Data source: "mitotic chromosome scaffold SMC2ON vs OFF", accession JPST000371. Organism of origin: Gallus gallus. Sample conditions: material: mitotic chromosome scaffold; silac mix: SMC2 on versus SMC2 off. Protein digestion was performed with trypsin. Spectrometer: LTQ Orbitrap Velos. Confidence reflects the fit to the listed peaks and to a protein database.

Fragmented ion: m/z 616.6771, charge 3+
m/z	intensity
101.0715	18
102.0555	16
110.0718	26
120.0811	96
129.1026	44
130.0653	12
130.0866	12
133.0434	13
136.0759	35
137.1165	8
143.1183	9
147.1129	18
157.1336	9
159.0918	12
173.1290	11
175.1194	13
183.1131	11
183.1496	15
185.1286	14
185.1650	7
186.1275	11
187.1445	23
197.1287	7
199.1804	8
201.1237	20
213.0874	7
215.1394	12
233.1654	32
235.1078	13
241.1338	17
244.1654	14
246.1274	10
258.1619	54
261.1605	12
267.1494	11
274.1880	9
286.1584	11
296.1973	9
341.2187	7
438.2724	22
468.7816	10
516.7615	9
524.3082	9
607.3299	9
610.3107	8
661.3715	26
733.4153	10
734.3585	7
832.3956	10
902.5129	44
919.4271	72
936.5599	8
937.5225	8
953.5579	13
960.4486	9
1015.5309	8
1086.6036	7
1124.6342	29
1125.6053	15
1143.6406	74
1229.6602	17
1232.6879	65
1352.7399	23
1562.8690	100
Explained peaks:
147.11  y1 +K
244.17  y2 +P
341.22  y3 +P
438.27  y4 +P
902.51  y9
1352.74  y13
733.42  y14^2+ +I
1562.87  y15 +P
286.16  b2 +WV
129.10  y1-18
130.09  y1-17
258.16  a2
524.31  PIAEL internal
661.37  PIAELH internal
101.07  imm Q
102.06  imm E
110.07  imm H
159.09  imm W
Suggested sequence: WVPIAELHPAAPQPPPK, firm, 99%
Modified residues: none
Theoretical neutral mass: 1847.0094 Da
Precursor mass error: +0.0 ppm
Bonds covered: 8 of 16
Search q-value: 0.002
Protein's organism: Gallus gallus
Stretches of unproven order: W1-V2, A5-H8, P9-Q13